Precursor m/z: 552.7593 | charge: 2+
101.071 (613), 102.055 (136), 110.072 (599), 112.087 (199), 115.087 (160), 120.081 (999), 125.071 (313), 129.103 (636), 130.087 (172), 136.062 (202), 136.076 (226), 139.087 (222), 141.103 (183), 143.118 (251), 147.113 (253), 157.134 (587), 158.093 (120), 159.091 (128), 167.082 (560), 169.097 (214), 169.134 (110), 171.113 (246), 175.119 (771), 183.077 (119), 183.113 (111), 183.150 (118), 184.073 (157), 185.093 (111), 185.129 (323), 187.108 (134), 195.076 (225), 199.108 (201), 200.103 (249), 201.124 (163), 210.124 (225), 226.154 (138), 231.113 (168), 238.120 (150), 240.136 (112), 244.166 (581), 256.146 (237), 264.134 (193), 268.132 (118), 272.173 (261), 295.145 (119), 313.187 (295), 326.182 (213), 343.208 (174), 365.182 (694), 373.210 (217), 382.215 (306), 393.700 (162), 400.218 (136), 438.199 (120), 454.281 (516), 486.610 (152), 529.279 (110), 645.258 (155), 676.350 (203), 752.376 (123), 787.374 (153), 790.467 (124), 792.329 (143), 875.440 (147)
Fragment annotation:
147.113	y1 +K
244.166	y2 +P
645.258	y5 +FSS[+79.9663]
792.329	y6 +F
185.129	b2 +IA
313.187	b3 +Q
129.103	y1-H2O
130.087	y1-NH3
226.154	y2-H2O
400.218	y4-H3PO4
676.350	b6-H2O
157.134	a2
101.071	Q immonium
120.081	F immonium
Candidate: IAQFFSS[+79.9663]PK
P(correct): 75%
Other candidates: IAQFFS[+79.9663]SPK - 25%
Positional isomers that this scan does not fully resolve.
Taxon: Neurospora crassa

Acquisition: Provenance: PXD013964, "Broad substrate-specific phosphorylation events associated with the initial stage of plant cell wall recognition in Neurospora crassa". Origin (species): Neurospora crassa. Sample details: strain: FGSC 2489; genotype: wild type; medium: Vogel's salts, pre-grown on 2% sucrose; treatment: D-galacturonic acid + L-rhamnose; dose: 1 mM each; time: 2 minute; extract: IMAC phosphopeptide enrichment. The protease here was trypsin. The mass spectrometer was Q Exactive.